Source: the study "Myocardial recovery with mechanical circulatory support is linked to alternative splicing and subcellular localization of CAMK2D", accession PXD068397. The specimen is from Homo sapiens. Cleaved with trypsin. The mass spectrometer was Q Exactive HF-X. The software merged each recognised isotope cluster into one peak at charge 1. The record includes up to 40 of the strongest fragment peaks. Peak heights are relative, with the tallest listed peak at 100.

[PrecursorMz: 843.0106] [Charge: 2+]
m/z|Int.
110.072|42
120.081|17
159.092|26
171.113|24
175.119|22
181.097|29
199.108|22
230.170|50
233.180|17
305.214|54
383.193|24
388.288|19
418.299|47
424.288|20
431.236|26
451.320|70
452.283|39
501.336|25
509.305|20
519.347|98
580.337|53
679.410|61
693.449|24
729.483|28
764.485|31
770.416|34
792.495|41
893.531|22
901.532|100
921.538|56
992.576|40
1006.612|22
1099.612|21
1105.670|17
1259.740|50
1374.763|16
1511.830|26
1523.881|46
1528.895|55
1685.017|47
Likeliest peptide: [+304.2071]-FGAVLEALEK[+304.2071] (prob. 99%)
Formula: C66[13C]14H131N13[15N]4O21
Error: +0.6 ppm
Bond coverage: 8 of 9
Protein match: Coiled-coil and C2 domain-containing protein 1B (CC2D1B, Q5T0F9)
Residues: 316-325
Species: Homo sapiens
Residues the ladder does not order: L8-E9
Fragment matches:
- 451.320: y(1) +K[+304.2071]
- 693.449: y(3) +LE
- 764.485: y(4) +A
- 893.531: y(5) +E
- 1006.612: y(6) +L
- 452.283: b(1) +[+304.2071]-F
- 509.305: b(2) +G
- 580.337: b(3) +A
- 679.410: b(4) +V
- 792.495: b(5) +L
- 921.538: b(6) +E
- 992.576: b(7) +A
- 424.288: a(1)
- 1685.017: precursor
- 120.081: immonium F
- 305.214: tag ion